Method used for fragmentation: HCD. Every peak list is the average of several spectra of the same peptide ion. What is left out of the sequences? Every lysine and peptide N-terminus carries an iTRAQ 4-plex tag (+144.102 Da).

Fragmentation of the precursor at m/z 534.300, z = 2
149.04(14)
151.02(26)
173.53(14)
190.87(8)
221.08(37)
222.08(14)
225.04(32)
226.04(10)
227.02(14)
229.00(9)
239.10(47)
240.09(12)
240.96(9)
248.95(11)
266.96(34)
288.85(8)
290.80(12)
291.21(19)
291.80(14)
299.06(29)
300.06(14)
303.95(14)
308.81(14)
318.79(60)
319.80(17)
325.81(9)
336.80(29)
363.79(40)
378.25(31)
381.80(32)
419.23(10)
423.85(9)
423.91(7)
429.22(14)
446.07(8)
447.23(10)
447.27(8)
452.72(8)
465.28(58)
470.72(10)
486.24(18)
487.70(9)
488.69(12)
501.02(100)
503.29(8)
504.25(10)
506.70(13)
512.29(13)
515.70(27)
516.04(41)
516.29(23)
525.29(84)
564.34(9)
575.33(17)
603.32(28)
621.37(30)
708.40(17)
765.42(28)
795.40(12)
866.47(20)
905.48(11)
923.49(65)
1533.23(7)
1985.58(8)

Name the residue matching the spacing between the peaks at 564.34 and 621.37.
The interval measures 57.03 and matches glycine (G), residue mass 57.02.

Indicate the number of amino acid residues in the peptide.
9 residues in total.

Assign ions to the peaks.
y1 at 291.21, y2 at 378.25, a4 at 419.23, b4-18 at 429.22, b4 at 447.23, y3-18 at 447.27, y3 at 465.28, b5-18 at 486.24, b5 at 504.25, p-18(2+) at 525.29, y4 at 564.34, a6 at 575.33, b6 at 603.32, y5 at 621.37, y6 at 708.40, y7 at 765.42, y8 at 866.47

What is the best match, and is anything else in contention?
* GTGSGVSSK 0.99